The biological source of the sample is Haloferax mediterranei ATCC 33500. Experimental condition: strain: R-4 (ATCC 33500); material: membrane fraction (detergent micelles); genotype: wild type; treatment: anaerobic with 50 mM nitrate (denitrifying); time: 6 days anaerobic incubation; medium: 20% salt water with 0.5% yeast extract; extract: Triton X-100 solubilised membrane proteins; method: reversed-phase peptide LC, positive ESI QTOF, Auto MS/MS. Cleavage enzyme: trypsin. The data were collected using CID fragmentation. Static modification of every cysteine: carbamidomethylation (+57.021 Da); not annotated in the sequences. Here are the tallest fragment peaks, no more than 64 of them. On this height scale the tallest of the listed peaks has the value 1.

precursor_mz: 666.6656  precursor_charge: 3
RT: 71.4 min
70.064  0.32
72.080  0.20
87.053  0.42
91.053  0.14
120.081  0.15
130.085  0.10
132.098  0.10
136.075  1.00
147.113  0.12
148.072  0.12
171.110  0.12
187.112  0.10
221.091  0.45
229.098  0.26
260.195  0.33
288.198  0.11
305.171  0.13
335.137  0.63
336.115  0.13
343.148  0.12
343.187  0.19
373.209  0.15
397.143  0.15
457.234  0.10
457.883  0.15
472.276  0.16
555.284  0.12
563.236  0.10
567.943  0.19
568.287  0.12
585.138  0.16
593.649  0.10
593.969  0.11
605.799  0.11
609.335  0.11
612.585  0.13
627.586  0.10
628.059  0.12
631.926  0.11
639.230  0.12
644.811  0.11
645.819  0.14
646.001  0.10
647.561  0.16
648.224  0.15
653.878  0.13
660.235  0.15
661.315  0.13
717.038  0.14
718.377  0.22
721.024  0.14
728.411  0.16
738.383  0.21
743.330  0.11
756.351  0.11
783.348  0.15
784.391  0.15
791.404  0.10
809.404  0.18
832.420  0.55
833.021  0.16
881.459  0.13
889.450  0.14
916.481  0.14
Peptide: YGNPMLIDDVAAEHPDLK
Assignment confidence: 99%
Not ruled out: -
Elemental formula: C88H136N22O29S; Calculated mass: 1996.9564 Da; Precursor mass error: +9.3 ppm; Cleavages seen: 9 of 17; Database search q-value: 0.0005; From protein: Amidohydrolase (HFX_6382, I3RB92); Neutral mass: 1996.975 Da; Order not shown by the fragments: Y1-G2, P4-M5, L6-A11, P15-D16
What each peak is: y1 at 147.11, y2 at 260.20, y4 at 472.28, y5 at 609.34, y5++ at 305.17, y6 at 738.38, y7 at 809.40, y13++ at 718.38, y15++ at 832.42, y15+++ at 555.28, y16++ at 889.45, b2 at 221.09, b3 at 335.14, b5 at 563.24, y1-NH3 at 130.09, y7-H2O at 791.40, imm(P) at 70.06, imm(V) at 72.08, imm(Y) at 136.08